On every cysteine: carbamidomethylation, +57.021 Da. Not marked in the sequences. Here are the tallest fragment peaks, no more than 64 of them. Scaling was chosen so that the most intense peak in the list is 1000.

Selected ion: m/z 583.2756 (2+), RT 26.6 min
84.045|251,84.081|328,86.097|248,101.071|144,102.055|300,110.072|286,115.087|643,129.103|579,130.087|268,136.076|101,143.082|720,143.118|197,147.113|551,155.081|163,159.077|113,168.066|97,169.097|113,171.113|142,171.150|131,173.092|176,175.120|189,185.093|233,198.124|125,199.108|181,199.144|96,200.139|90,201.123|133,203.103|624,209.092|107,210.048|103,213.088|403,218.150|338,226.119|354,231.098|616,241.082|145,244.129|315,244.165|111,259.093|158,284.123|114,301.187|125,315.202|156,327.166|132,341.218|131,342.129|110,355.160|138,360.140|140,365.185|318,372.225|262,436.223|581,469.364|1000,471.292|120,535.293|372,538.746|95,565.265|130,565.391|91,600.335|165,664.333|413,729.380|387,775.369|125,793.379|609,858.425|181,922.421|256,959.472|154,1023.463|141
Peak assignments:
y1+ 147.113
y2+ 218.150
y3+ 365.185
y4+ 436.223
y5+ 535.293
y6+ 664.333
y7+ 793.379
y8+ 922.421
y9+ 1023.463
b2+ 143.082
b3+ 244.129
y1-H2O+ 129.103
y1-NH3+ 130.087
y2-H2O+ 200.139
y2-NH3+ 201.123
y3-CH4SO+ 301.187
y4-CH4SO+ 372.225
y5-CH4SO+ 471.292
y6-CH4SO+ 600.335
y7-CH4SO+ 729.380
y7-H2O+ 775.369
y8-CH4SO+ 858.425
y9-CH4SO+ 959.472
y10-H2O++ 538.746
b3-H2O+ 226.119
b4-H2O+ 355.160
a2+ 115.087
internal TEE-H2O 342.129
internal TEE 360.140
imm E-H2O 84.045
imm K-NH3 84.081
imm E 102.055
Peptide: AATEEEVAM(+15.99)AK (confident, 99%)
Modified residues: oxidation on M9; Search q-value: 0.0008; Observed mass: 1164.537 Da

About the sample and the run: The study covers Caenorhabditis elegans and Homo sapiens. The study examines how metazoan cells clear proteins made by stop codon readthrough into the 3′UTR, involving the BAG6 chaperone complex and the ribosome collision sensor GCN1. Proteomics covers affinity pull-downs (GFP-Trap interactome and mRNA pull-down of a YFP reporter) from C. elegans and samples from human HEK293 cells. Proteins were cut into peptides with trypsin. Setup: Q Exactive HF, HCD.